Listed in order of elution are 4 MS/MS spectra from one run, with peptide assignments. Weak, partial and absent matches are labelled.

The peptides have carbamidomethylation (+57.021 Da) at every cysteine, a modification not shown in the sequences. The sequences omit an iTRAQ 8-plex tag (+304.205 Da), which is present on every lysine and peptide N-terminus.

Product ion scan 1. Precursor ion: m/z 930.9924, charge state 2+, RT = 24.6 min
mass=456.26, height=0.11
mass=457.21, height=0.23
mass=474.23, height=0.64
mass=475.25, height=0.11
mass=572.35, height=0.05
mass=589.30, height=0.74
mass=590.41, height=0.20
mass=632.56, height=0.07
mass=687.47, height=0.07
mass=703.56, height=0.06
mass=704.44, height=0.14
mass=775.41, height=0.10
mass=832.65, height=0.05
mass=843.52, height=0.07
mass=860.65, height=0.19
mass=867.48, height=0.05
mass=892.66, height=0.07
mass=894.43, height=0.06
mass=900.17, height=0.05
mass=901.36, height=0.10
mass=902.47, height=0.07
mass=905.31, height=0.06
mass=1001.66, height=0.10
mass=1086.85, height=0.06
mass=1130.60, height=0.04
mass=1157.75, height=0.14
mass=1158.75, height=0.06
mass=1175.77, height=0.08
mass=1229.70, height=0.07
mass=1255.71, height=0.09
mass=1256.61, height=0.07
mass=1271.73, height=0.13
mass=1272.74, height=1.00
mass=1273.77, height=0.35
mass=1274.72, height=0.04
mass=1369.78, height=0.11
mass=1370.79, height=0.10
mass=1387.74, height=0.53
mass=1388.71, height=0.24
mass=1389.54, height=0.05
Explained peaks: 474.23 -> y4, 589.30 -> y5, 704.44 -> y6, 775.41 -> y7, 1001.66 -> y9, 1130.60 -> y10, 1229.70 -> y11, 632.56 -> b3, 860.65 -> b5, 1086.85 -> b7, 1157.75 -> b8, 1272.74 -> b9, 1387.74 -> b10, 456.26 -> y4-H2O, 457.21 -> y4-NH3, 572.35 -> y5-NH3, 687.47 -> y6-NH3, 843.52 -> b5-NH3, 1255.71 -> b9-NH3, 1369.78 -> b10-H2O, 703.56 -> a4, 832.65 -> a5, 475.25 -> y4 isotope, 590.41 -> y5 isotope, 1158.75 -> b8 isotope, 1256.61 -> b9-NH3 isotope, 1273.77 -> b9 isotope, 1388.71 -> b10 isotope
Suggested sequence: NGRVEIIAN(+0.98)DQGNR
P(correct): 0.99
Calculated mass: 1859.9756 Da | Share of listed intensity explained: 87% | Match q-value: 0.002 | Protein: Endoplasmic reticulum chaperone BiP (Hspa5, P06761) | Location: 47-60 | Observed mass: 1859.970 Da | Order taken from the database: N1-R3, Q11-R14

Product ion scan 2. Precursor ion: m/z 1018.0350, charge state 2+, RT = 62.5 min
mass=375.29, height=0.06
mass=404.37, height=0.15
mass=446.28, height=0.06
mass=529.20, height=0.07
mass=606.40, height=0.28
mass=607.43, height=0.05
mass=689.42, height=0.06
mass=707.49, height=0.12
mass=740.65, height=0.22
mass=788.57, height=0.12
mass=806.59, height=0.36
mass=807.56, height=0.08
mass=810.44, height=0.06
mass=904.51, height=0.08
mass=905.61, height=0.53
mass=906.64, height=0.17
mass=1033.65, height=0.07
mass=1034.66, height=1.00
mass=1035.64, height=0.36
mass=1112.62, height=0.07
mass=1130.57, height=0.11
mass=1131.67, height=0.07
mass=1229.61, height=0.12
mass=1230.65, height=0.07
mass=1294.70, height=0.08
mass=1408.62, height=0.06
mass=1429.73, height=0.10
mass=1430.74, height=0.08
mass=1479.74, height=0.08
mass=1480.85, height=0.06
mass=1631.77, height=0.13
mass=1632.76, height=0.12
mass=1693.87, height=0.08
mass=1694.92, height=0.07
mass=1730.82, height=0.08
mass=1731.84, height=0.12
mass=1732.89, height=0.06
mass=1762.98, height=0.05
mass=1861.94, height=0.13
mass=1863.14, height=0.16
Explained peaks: 904.51 -> y8, 1130.57 -> y10, 1229.61 -> y11, 1429.73 -> y13, 1631.77 -> y15, 404.37 -> b1, 606.40 -> b3, 707.49 -> b4, 806.59 -> b5, 905.61 -> b6, 1034.66 -> b7, 1131.67 -> b8, 1294.70 -> b9, 1408.62 -> b10, 1479.74 -> b11, 1693.87 -> b13, 1112.62 -> y10-H2O, 689.42 -> b4-H2O, 788.57 -> b5-H2O, 1762.98 -> b14-H2O, 1861.94 -> b15-H2O, 1863.14 -> b15-NH3, 607.43 -> b3 isotope, 807.56 -> b5 isotope, 906.64 -> b6 isotope, 1035.64 -> b7 isotope, 1230.65 -> y11 isotope, 1430.74 -> y13 isotope, 1480.85 -> b11 isotope, 1632.76 -> y15 isotope, 1694.92 -> b13 isotope
Suggested sequence: VSDTVVEPYNATLSVH
P(correct): 0.99
Calculated mass: 2034.0576 Da | Share of listed intensity explained: 86% | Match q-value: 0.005 | Observed mass: 2034.055 Da | Order taken from the database: S2-D3, T12-L13, S14-H16

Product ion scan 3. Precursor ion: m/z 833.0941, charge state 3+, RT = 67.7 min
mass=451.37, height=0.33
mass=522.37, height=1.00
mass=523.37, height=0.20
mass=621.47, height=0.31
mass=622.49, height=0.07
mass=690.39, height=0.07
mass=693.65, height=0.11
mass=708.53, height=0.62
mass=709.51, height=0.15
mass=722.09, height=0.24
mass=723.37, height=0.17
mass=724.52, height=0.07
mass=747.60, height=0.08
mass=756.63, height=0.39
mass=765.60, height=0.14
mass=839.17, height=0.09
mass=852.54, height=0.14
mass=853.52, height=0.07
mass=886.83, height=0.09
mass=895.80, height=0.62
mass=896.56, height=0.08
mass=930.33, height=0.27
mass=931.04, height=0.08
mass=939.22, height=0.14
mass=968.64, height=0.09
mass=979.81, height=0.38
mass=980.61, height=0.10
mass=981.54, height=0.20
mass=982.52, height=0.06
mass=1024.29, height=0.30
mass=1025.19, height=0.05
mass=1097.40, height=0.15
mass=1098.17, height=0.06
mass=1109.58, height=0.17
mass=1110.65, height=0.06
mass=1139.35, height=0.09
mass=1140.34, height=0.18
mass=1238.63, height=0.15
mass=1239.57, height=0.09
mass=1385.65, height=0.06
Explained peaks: 451.37 -> y1, 522.37 -> y2, 621.47 -> y3, 708.53 -> y4, 968.64 -> y6, 723.37 -> b3, 852.54 -> b4, 981.54 -> b5, 1109.58 -> b6, 1238.63 -> b7, 1385.65 -> b8, 693.65 -> b8++, 722.09 -> b9++, 765.60 -> b10++, 839.17 -> b11++, 895.80 -> b12++, 939.22 -> b13++, 1024.29 -> b15++, 690.39 -> y4-H2O, 756.63 -> b10-H2O++, 979.81 -> b14-H2O++, 523.37 -> y2 isotope, 622.49 -> y3 isotope, 709.51 -> y4 isotope, 724.52 -> b3 isotope, 853.52 -> b4 isotope, 982.52 -> b5 isotope, 1110.65 -> b6 isotope, 1239.57 -> b7 isotope
Suggested sequence: SW(+31.99)IEEQEM(+15.99)GSFLSVAK
P(correct): 0.85
Calculated mass: 2496.2668 Da | Share of listed intensity explained: 84% | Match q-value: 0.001 | Protein: Cytosol aminopeptidase (Lap3, Q68FS4) | Location: 238-253 | Observed mass: 2496.260 Da | Order taken from the database: S1-I3

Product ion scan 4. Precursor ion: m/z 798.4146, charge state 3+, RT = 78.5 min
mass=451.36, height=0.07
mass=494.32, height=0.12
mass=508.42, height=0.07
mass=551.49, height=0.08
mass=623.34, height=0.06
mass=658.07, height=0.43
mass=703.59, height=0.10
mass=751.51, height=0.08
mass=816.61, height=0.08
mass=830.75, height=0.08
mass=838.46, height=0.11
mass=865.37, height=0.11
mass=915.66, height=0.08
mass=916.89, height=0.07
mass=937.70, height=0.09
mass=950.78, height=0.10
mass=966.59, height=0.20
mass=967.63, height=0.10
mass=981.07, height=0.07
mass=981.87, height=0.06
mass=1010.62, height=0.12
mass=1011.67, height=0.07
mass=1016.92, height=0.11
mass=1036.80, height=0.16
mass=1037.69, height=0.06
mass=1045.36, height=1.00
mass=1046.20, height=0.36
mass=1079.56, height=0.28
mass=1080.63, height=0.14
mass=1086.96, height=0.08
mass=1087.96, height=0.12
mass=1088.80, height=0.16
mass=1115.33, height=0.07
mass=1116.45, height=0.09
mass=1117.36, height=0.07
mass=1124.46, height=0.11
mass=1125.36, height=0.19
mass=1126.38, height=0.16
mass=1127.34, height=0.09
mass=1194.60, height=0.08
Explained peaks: -
Suggested sequence: none found
Observed mass: 2392.222 Da

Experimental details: Biological source: Rattus rattus. Conditions of this sample: material: INS-1E insulinoma cells; strain: INS-1E. The proteins had been digested by trypsin. Peptides were fragmented with CID and the spectra were recorded on LTQ Orbitrap Velos. Fragment m/z values are accurate only to about 0.5.